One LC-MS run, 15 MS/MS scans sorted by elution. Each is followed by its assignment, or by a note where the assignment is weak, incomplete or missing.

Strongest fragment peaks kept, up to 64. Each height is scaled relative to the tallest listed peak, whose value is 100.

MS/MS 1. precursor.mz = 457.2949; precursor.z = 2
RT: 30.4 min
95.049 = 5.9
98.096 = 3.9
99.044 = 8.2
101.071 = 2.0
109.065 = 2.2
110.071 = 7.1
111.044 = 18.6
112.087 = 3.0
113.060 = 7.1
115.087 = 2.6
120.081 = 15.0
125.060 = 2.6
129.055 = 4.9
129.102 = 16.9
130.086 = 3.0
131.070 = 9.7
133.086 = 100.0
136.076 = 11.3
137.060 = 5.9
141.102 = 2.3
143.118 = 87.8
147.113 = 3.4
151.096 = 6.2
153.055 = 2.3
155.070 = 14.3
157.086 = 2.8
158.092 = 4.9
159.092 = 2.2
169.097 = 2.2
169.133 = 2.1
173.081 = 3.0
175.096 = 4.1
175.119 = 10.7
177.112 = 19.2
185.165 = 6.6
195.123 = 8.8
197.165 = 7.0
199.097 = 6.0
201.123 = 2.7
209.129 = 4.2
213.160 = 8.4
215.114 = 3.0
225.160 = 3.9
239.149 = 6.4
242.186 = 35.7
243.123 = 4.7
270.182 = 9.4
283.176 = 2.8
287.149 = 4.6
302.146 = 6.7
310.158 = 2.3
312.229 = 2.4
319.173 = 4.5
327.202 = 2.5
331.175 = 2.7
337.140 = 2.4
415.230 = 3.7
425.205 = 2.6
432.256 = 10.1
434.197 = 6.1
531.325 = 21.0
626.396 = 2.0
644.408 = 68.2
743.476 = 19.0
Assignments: y1 +R = 175.12, y3 +SG = 319.17, y4 +L = 432.26, y5 +V = 531.33, y6 +I = 644.41, y7 +V = 743.48, b2 +(cam)-IV = 270.18, y1-NH3 = 158.09, y2-NH3 = 215.11, y3-NH3 = 302.15, y4-NH3 = 415.23, y6-H2O = 626.40, a1 = 143.12, a2 = 242.19, VI-CO internal = 185.17, LS internal = 201.12, VI internal = 213.16, VIV internal = 312.23, imm(R-NH3) = 112.09
Candidate peptides:
- (cam)-IVIVLSGR: 90%

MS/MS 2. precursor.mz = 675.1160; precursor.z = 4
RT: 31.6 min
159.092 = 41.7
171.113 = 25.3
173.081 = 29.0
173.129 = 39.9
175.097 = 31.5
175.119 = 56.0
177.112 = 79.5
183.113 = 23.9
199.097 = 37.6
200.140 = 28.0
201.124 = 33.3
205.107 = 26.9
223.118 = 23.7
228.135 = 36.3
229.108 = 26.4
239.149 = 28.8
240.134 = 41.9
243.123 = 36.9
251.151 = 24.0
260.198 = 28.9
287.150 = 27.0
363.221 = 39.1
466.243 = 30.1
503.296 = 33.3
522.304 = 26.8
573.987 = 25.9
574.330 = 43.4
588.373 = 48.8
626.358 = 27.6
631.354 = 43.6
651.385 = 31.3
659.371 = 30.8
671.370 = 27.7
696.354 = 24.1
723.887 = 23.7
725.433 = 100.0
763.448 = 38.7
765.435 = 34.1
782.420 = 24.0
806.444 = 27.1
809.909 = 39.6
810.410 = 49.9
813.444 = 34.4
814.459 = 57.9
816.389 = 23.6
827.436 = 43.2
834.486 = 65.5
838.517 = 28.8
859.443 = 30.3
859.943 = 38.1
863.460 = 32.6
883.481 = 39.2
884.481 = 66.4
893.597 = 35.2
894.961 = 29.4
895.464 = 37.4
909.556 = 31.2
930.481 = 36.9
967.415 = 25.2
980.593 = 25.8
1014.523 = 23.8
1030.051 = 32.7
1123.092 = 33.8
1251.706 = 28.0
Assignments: y2 +LK = 260.20, y5 +SQI = 588.37, y6 +H = 725.43, y6++ = 363.22, y7 +I = 838.52, y8 +A = 909.56, y9 +A = 980.59, y12 +N(deam)GV = 1251.71, y12++ = 626.36, b2 +IN = 228.14, b6 = 696.35, b14++ = 723.89, b16++ +N(deam)G = 809.91, b17++ +V = 859.44, b18++ +A = 894.96, b19++ +A = 930.48, y16-H2O++ = 814.46, a2 = 200.14, IHSQ internal = 466.24, b16++ isotope = 810.41, b17++ isotope = 859.94, b18++ isotope = 895.46
Candidate peptides:
- INM(ox)AHLSIVGSHAVN(deam)GVAAIHSQILK: 85%

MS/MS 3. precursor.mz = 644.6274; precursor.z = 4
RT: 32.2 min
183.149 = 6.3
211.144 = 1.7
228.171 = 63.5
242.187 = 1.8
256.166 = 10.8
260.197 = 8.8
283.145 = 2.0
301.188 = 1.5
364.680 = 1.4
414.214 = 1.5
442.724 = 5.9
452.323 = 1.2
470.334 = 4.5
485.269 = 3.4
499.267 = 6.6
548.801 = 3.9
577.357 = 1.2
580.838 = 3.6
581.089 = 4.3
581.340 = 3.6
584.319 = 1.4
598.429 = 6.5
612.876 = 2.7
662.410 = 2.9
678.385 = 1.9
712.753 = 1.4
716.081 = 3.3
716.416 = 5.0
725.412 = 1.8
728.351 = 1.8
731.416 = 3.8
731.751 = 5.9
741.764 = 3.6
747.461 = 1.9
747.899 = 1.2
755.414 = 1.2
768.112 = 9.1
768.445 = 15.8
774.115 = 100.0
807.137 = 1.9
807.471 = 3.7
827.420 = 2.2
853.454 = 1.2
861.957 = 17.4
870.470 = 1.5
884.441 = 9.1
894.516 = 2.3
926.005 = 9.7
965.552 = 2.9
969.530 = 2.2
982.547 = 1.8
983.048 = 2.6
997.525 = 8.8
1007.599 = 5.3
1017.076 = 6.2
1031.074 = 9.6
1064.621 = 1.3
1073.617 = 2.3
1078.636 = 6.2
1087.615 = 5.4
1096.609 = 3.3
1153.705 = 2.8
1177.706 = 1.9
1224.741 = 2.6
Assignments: y2 +LK = 260.20, y4 +PI = 470.33, y5 +K = 598.43, y11 = 1153.71, y11++ = 577.36, y12 +A = 1224.74, y12++ = 612.88, y13++ +V = 662.41, y15++ +GI = 747.46, y21+++ = 712.75, y22+++ +S = 741.76, y23+++ +P = 774.12, y23++++ = 580.84, y24+++ +V = 807.14, b2 +(cam)-VV = 256.17, y2-H2O = 242.19, y4-H2O = 452.32, a2 = 228.17, PI-CO internal = 183.15, PI internal = 211.14, y23++++ isotope = 581.09, y23++++ 2nd isotope = 581.34, y24+++ isotope = 807.47
Candidate peptides:
- (cam)-VVPSANRAMVGIVAGGGRIDKPILK: 35%

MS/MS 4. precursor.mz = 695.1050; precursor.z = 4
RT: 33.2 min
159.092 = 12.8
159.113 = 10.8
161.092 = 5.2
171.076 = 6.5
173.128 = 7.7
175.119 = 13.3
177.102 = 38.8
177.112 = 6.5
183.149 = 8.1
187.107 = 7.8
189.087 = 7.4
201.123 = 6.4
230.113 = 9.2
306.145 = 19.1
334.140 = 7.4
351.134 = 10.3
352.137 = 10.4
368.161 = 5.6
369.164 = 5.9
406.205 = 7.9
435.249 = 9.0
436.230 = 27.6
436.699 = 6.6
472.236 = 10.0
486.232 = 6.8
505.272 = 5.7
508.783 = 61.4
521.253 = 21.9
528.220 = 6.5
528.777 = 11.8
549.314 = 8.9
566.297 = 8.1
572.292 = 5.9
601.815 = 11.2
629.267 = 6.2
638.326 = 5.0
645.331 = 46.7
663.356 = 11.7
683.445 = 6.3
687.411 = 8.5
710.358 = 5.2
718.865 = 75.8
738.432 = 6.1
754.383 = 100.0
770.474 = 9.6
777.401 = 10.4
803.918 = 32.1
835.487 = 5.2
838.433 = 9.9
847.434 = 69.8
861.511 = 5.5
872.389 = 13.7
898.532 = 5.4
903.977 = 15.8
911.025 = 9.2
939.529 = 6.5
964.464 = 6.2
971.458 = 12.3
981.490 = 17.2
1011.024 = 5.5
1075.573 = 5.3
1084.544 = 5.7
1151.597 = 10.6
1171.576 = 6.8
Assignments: y1 +R = 175.12, y4 +SGS = 406.21, y5 +V = 505.27, y9++ = 508.78, y10++ +D = 566.30, y11++ +A = 601.82, y12++ +S = 645.33, y13++ +F = 718.87, y14++ +A = 754.38, y15++ +V = 803.92, y16++ +S = 847.43, y17++ +L = 903.98, y19++ +DV = 1011.02, b2 +(cam)-FE = 334.14, b4 +GH = 528.22, b5 +T = 629.27, b7 +KD = 872.39, b7++ = 436.70, b8 +V = 971.46, b8++ = 486.23, b9 +L = 1084.54, b10 +S = 1171.58, y13-NH3++ = 710.36, y16-H2O++ = 838.43, a1 = 177.10, a2 = 306.15, SV-CO internal = 159.11, LS-CO internal = 173.13, SV internal = 187.11, LS internal = 201.12
Candidate peptides:
- (cam)-FEGHTKDVLSVAFSADNRQIVSGSR: 70%

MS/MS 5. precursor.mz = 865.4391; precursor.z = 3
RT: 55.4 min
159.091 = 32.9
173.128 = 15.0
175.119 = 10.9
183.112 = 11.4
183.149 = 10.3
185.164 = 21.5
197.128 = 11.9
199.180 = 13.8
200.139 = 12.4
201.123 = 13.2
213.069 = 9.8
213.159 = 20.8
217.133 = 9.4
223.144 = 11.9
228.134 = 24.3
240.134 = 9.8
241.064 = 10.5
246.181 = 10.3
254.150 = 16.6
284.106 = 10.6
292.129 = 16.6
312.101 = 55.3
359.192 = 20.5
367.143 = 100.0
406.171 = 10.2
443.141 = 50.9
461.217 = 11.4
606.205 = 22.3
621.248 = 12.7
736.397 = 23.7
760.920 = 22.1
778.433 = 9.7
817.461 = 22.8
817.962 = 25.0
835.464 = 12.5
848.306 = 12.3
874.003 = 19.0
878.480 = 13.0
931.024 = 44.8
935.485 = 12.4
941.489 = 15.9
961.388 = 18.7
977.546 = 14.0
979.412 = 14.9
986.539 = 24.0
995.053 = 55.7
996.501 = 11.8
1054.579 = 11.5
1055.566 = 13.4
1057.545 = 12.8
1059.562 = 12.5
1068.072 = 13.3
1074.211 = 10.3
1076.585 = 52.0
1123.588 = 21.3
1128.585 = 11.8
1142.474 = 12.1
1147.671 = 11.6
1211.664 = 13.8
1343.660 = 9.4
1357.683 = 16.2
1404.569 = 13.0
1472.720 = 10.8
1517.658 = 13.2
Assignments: y2 +VK = 246.18, y6 = 736.40, y7 +V = 835.46, y9 +KC(cam) = 1123.59, y12++ +RIQ = 760.92, y13++ +I = 817.46, y14++ +I = 874.00, y15++ +N = 931.02, y16++ +Q = 995.05, y17++ +Y = 1076.59, b2 +C(pyrocam)P = 241.06, b3 +A = 312.10, b4 +M = 443.14, b5 +Y = 606.21, b7 +QN = 848.31, b8 +I = 961.39, b11 +IRI = 1343.66, y16-NH3++ = 986.54, y17-NH3++ = 1068.07, a2 = 213.07, a3 = 284.11, VT-CO internal = 173.13, VT-H2O internal = 183.11, NI-CO internal = 200.14, VT internal = 201.12, NI internal = 228.13, YQ internal = 292.13, YQN internal = 406.17, y13++ isotope = 817.96
Candidate peptides:
- C(pyrocam)PAMYQNIIRIQKC(cam)VTFNQVK: 75%

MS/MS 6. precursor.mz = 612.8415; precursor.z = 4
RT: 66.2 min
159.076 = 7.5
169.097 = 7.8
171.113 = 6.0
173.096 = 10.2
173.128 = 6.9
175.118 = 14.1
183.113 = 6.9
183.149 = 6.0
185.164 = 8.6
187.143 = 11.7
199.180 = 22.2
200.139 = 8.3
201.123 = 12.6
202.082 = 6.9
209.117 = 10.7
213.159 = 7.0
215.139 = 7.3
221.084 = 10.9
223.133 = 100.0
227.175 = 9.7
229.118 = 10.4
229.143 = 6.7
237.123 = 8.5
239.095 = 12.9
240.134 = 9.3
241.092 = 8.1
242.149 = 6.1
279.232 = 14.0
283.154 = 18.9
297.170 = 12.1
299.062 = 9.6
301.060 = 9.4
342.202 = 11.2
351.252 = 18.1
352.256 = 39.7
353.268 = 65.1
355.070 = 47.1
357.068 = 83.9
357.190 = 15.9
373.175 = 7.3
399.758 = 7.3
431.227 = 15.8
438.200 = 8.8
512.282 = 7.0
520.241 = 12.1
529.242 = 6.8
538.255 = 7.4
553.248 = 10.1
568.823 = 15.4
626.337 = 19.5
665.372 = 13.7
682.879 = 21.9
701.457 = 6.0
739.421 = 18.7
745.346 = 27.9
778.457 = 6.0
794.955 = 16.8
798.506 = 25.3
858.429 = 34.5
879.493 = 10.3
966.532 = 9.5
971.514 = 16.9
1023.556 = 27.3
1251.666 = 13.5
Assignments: y1 +R = 175.12, y5 = 665.37, y6 +L = 778.46, y8 +ST = 966.53, y9 +G = 1023.56, y9++ = 512.28, y10++ +L = 568.82, y11 +D = 1251.67, y11++ = 626.34, y12++ +I = 682.88, y13++ +I = 739.42, b2 +SA = 159.08, b8 = 745.35, b8++ = 373.18, b9 +L = 858.43, b10 +I = 971.51, DLI internal = 342.20
Candidate peptides:
- SAK(cam)AASGDLIIIDLGSTLTNFKR: 50%
- (cam)-SAKAASGDLIIIDLGSTLTNFKR: 10%
- SAKAASGD(cam)LIIIDLGSTLTNFKR: 10%

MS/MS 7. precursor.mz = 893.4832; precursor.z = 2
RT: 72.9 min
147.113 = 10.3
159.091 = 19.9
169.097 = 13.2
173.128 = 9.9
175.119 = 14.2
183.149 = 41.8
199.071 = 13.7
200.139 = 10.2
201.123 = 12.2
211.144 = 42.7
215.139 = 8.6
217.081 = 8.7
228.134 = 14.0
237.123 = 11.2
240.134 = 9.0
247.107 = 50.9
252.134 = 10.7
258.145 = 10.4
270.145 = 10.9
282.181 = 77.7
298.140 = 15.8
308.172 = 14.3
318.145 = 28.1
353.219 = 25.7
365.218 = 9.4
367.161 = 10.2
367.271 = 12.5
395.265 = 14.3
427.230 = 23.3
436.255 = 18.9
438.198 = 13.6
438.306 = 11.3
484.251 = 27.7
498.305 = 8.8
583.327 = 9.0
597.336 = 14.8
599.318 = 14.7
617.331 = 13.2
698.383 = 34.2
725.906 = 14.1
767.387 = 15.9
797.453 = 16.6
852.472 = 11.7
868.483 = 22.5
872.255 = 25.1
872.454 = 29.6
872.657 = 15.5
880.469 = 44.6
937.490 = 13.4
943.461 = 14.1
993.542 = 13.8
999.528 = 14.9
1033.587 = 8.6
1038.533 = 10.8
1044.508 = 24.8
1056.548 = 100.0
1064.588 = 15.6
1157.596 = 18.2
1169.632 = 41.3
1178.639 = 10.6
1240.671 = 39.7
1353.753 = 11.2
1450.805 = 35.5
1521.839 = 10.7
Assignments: y4 = 427.23, y5 +G = 484.25, y6 +L = 597.34, y7 +T = 698.38, y8 +V = 797.45, y9 +A = 868.48, y10 +M = 999.53, y11 +G = 1056.55, y12 +I = 1169.63, y13 +A = 1240.67, y14 +L = 1353.75, y15 +P = 1450.81, y15++ = 725.91, y16 +A = 1521.84, b6 = 617.33, y11-H2O = 1038.53, b2-H2O = 247.11, b3-H2O = 318.15, b6-H2O = 599.32, a2 = 237.12, AP internal = 169.10, VT-CO internal = 173.13, PL-CO internal = 183.15, VT internal = 201.12, PL internal = 211.14, TL internal = 215.14, TAP-H2O internal = 252.13, TAP internal = 270.15, APL internal = 282.18, LGH internal = 308.17, APLA internal = 353.22, PLAI internal = 395.27, PLAIGM internal = 583.33
Candidate peptides:
- YTAPLAIGMAVTLGHLGT: 99%

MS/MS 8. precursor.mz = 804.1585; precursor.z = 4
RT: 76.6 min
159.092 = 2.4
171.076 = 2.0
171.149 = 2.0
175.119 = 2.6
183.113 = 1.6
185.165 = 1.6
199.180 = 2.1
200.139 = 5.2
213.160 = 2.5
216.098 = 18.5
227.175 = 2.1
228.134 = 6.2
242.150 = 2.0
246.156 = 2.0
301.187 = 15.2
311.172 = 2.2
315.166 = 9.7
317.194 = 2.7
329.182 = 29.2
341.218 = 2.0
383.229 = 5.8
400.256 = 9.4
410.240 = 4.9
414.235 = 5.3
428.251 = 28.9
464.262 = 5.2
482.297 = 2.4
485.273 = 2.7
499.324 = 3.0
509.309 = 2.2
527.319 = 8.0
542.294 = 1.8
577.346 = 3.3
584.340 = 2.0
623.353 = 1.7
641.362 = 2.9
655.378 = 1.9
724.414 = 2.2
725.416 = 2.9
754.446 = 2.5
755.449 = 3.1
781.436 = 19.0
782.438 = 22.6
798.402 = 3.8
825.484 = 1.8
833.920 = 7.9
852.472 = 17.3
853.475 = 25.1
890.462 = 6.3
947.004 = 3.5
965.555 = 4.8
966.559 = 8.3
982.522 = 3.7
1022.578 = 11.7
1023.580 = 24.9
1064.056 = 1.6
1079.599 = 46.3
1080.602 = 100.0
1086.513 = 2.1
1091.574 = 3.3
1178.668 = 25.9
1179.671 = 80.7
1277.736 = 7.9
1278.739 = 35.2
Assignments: y13++ = 798.40, y14++ +A = 833.92, y15++ +L = 890.46, y16++ +L = 947.00, y17++ +A = 982.52, y18++ +Y = 1064.06, b2 +LL = 227.18, b11 = 1086.51, a2 = 199.18
Candidate peptides:
- LLATEMGPSDAYALLAANVMYDLSRRENK with an M+1 precursor: 90%

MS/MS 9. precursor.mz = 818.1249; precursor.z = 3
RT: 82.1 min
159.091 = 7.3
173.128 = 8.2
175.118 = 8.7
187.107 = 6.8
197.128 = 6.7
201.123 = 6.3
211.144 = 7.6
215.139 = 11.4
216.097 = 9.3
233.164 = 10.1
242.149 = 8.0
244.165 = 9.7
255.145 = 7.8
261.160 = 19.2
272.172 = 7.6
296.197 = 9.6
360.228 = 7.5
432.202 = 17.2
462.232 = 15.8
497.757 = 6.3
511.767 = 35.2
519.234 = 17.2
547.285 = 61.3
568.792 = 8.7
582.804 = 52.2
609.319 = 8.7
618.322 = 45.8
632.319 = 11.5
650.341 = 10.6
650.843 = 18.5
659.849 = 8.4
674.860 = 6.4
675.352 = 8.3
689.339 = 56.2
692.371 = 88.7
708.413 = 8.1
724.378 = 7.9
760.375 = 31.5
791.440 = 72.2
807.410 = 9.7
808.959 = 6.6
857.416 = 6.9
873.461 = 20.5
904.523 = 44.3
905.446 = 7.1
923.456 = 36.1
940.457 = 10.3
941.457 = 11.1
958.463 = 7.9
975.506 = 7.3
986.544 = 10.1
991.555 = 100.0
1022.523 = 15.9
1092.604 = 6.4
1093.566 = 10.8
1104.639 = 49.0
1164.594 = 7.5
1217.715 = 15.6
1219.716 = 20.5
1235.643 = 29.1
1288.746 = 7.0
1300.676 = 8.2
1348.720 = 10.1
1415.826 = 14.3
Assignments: no assignments
Candidate peptides: no confident match

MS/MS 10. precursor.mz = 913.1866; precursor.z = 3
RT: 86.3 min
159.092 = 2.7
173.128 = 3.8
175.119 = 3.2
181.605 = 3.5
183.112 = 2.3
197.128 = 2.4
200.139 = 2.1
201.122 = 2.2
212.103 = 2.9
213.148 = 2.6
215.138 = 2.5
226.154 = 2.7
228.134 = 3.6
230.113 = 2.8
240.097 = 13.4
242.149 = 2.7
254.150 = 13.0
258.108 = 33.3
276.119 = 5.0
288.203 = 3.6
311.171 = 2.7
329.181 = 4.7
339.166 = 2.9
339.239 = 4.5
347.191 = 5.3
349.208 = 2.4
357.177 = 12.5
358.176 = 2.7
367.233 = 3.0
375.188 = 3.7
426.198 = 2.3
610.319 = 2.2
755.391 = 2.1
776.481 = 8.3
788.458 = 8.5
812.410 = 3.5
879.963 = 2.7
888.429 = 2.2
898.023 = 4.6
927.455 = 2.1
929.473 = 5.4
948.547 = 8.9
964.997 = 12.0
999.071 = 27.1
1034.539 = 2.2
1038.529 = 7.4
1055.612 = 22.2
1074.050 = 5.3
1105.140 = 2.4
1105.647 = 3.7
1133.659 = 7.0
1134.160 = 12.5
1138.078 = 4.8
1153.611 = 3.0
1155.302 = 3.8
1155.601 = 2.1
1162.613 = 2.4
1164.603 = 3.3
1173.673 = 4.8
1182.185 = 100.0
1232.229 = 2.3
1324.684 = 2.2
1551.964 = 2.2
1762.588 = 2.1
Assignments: y1 +R = 175.12, y2 +L = 288.20, y13 = 1551.96, y13++ = 776.48, y15++ +QD = 898.02, y16++ +T = 948.55, y17++ +T = 999.07, y18++ +I = 1055.61, y19++ +V = 1105.14, y20++ +G = 1133.66, y21++ +P = 1182.19, b3 +SST = 276.12, b4 +V = 375.19, y21-NH3++ = 1173.67, b3-H2O = 258.11, b4-H2O = 357.18, b7-H2O = 610.32, a4 = 347.19, TV-CO internal = 173.13, TV-H2O internal = 183.11, VP internal = 197.13, IN-CO internal = 200.14, TV internal = 201.12, TQ-H2O internal = 212.10, IT internal = 215.14, IN internal = 228.13, TQ internal = 230.11, VPG internal = 254.15, PGVI internal = 367.23, y19++ isotope = 1105.65, y20++ isotope = 1134.16
Candidate peptides:
- SSTVPGVITTQDELVLLALINRELR: 90%

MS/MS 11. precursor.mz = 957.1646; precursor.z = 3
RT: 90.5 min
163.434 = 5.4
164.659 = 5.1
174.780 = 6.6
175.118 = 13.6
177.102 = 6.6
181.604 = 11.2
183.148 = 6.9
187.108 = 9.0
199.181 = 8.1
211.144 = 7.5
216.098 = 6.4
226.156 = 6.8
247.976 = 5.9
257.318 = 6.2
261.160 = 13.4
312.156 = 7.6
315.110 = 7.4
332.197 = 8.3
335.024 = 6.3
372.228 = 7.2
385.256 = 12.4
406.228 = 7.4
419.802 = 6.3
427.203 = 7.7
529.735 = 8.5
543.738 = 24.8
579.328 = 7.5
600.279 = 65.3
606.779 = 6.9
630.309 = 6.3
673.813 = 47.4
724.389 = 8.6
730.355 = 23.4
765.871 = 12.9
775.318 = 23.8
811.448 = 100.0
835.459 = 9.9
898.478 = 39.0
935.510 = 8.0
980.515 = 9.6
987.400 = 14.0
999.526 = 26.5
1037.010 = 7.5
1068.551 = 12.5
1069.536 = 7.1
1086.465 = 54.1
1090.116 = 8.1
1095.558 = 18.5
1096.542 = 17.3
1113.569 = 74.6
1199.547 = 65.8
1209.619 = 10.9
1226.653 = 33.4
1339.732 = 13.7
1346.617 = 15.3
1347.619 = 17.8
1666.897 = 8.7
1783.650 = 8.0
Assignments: no assignments
Candidate peptides: no confident match

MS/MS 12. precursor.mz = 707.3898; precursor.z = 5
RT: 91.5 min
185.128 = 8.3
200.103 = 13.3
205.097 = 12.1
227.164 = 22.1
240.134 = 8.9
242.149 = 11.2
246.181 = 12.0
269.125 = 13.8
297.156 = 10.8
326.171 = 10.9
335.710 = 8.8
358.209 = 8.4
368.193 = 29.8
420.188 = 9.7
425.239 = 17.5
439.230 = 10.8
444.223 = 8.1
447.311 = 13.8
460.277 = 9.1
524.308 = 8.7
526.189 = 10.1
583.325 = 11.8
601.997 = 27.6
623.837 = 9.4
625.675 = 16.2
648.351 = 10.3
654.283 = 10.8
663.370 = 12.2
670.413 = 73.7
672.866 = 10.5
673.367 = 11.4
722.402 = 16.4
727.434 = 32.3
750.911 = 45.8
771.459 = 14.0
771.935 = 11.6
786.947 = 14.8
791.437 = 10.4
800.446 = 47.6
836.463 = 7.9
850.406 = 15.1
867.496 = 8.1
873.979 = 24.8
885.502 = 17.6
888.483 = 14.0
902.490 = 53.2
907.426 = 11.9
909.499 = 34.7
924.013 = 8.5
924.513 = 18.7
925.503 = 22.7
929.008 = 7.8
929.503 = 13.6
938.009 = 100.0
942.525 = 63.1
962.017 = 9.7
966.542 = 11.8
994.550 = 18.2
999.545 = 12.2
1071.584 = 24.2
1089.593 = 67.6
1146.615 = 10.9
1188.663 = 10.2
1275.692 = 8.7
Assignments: y2 +VK = 246.18, y4 +DV = 460.28, y6 +PL = 670.41, y6++ = 335.71, y7 +T = 771.46, y8 +N = 885.50, y9 +G = 942.53, y10 +F = 1089.59, y11 +V = 1188.66, y12 +S = 1275.69, b5 = 526.19, b6 +K = 654.28, b8 +PV = 850.41, b12++ = 672.87, b13++ +V = 722.40, b14++ +G = 750.91, b15++ +V = 800.45, b16++ +F = 873.98, b17++ +G = 902.49, b17+++ = 602.00, b18++ +A = 938.01, b18+++ = 625.68, b19++ +I = 994.55, b19+++ = 663.37, y8-H2O = 867.50, y9-H2O = 924.51, y9-NH3 = 925.50, y10-H2O = 1071.58, b15-H2O++ = 791.44, b18-H2O++ = 929.01, b18-NH3++ = 929.50, AI internal = 185.13, AGA internal = 200.10, FG internal = 205.10, GAI internal = 242.15, PLD internal = 326.17, FGNT internal = 420.19, PLDV internal = 425.24, PLDVV internal = 524.31, b12++ isotope = 673.37
Candidate peptides:
- GDDHTKPVPK(cam)LVVGVFGAIAGAASVFGNTPLDVVK: 65%

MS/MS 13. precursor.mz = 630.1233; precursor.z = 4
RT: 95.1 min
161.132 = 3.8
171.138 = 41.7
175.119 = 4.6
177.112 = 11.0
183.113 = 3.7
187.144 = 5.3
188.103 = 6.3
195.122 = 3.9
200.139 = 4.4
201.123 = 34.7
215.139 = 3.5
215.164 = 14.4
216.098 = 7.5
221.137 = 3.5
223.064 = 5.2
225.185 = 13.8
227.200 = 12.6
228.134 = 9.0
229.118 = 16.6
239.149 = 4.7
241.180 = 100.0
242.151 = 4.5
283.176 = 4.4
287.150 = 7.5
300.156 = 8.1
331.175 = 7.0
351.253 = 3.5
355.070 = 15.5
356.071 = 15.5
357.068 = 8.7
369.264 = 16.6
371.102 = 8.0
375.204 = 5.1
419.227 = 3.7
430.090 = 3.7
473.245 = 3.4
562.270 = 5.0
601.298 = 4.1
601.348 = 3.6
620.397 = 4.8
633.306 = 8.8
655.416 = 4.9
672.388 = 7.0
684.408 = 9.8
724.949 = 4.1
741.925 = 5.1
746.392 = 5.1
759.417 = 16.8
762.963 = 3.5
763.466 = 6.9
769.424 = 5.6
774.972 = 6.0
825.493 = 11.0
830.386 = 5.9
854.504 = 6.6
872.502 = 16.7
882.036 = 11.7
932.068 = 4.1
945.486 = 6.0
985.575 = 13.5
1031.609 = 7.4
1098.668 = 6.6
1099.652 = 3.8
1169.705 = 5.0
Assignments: y1 +R = 175.12, y14++ = 774.97, y15++ +T = 825.49, y16++ +L = 882.04, y19++ +AEV = 1031.61, b2 +VQ = 228.13, a2 = 200.14
Candidate peptides:
- VQNIAEVLTTGVHILRNGISLLR with an M+1 precursor: 90%

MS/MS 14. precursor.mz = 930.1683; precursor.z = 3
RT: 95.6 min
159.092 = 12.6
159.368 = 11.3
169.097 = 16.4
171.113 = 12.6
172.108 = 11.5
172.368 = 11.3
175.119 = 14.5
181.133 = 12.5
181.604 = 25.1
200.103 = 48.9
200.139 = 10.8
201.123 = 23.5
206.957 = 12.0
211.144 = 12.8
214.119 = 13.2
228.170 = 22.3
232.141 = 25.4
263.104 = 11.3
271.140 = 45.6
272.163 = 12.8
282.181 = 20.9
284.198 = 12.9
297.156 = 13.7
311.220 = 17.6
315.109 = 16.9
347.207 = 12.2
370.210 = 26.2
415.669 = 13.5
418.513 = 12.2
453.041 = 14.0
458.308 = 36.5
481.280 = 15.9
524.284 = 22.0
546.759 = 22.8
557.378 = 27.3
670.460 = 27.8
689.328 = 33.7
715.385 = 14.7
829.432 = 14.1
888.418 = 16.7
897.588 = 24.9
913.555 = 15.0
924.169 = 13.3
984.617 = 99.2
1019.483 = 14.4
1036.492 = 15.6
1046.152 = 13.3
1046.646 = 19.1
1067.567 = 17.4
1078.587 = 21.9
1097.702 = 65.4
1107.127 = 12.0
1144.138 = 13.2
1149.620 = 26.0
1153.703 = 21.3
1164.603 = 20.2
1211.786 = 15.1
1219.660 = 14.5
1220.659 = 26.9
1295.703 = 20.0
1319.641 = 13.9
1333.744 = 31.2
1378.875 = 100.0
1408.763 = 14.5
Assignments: y1 +R = 175.12, y2 +G = 232.14, y4 +LL = 458.31, y5 +V = 557.38, y6 +L = 670.46, y8 +NI = 897.59, y9 +S = 984.62, y10 +L = 1097.70, y13 +PAL = 1378.88, b2 +(cam)-AA = 200.10, b3 +A = 271.14, b4 +V = 370.21, b7 +TAM(ox) = 689.33, b9 +AQ = 888.42, b6-H2O = 524.28, a2 = 172.11, parent-H2O+++ = 924.17, PA internal = 169.10, AV internal = 171.11, VT internal = 201.12, PAL internal = 282.18, LLG internal = 284.20
Candidate peptides:
- (cam)-AAAVTAM(ox)AQFGASC(cam)PALLSNILVLLGR: 75%

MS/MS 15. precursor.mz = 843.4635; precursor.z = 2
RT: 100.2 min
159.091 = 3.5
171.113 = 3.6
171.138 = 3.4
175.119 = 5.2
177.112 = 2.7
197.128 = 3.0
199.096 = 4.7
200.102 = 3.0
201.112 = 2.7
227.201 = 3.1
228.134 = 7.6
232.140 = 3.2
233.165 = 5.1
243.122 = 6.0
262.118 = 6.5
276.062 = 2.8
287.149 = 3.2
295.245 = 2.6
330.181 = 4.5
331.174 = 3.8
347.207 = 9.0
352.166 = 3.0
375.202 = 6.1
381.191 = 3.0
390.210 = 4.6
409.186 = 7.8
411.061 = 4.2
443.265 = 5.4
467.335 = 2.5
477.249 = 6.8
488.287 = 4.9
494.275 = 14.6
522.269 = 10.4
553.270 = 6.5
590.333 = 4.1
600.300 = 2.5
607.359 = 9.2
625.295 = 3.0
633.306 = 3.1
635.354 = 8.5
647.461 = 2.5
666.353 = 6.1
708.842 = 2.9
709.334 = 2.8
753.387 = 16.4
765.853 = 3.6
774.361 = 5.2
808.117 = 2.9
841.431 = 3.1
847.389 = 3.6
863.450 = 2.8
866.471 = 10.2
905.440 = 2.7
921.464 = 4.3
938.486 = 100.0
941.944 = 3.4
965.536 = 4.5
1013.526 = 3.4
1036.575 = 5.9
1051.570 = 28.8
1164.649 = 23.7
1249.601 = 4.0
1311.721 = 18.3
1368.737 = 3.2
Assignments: y1 +R = 175.12, y6 = 841.43, y7 +P = 938.49, y8 +L = 1051.57, y9 +L = 1164.65, y10 +F = 1311.72, b2 +IG = 171.11, b3 +G = 228.13, b4 +F = 375.20, b5 +F = 522.27, b6 +L = 635.35, y7-NH3 = 921.46, a4 = 347.21, a5 = 494.28, a6 = 607.36, GGF internal = 262.12, GFF internal = 352.17, GGFF internal = 409.19, imm(W) = 159.09
Candidate peptides:
- IGGFFLLPAVYFWR: 99%

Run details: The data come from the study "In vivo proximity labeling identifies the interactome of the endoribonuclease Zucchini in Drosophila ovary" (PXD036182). Sample organism: Drosophila melanogaster. Digestion was done with trypsin. Data were collected with HCD fragmentation on Orbitrap Eclipse.